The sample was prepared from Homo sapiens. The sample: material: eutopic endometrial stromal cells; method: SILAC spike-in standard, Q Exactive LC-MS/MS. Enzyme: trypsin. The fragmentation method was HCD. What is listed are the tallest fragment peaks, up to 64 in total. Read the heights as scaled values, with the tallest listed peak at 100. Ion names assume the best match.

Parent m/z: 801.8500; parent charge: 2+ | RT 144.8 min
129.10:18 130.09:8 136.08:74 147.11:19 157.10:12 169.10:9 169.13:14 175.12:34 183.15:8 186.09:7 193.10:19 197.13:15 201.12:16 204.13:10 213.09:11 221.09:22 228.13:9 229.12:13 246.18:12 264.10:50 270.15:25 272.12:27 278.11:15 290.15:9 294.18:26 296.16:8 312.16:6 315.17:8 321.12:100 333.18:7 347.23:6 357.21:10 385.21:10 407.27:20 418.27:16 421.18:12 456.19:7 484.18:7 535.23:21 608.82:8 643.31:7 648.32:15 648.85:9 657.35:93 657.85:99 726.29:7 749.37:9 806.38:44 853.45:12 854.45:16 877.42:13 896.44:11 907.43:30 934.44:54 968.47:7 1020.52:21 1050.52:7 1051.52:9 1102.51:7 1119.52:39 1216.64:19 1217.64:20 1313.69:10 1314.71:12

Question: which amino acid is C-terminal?
Arginine, written R.

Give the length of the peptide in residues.
A total of 15 residues.

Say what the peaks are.
y1 at 175.12; y2 at 290.15; y3 at 421.18; y4 at 535.23; y6 at 749.37; y7 at 806.38; y8 at 877.42; y9 at 934.44; y11 at 1119.52; b2 at 264.10; b3 at 321.12; b4 at 484.18; b7 at 726.29; a4 at 456.19; internal GAG at 186.09; internal GYG at 278.11; imm(Y) at 136.08

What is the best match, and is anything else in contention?
[Carbamyl]-GYGYGQGAGTLNMDR
Probability correct: 99%

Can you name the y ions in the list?
y1, y2, y3, y4, y6, y7, y8, y9 and y11.